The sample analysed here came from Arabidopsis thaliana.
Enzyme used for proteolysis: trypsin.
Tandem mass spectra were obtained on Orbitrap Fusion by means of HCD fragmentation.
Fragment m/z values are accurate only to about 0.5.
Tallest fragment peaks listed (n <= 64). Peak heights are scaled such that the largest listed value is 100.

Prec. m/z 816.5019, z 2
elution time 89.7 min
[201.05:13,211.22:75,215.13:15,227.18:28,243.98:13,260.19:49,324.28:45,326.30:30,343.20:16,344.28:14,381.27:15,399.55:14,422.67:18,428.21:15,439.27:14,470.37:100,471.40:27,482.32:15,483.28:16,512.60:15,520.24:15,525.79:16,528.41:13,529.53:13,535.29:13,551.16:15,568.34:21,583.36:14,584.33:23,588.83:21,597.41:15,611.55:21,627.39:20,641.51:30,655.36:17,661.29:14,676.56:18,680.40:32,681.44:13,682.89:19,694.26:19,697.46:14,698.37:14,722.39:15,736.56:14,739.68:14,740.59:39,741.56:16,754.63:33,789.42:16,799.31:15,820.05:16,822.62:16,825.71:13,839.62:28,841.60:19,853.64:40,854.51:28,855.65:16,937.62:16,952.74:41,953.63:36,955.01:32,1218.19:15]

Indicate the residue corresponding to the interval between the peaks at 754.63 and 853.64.
The gap comes to 99.01. The residue that fits is valine (V), residue mass 99.07.

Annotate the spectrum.
b2 227.18, y3 260.19, b3 326.30, b4 439.27, y5 470.37, y5+i 471.40, b5 568.34, y6 583.36, y7 680.40, y7+i 681.44, b6 697.46, b7-H2O 736.56, b7 754.63, b8 853.64, b8+i 854.51, b9 952.74

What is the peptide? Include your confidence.
ILVIEEGVVPIPIIGA (near certain)

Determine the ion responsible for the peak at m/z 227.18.
m/z 227.18 = b2; the first 2 residues (IL), charge 1+.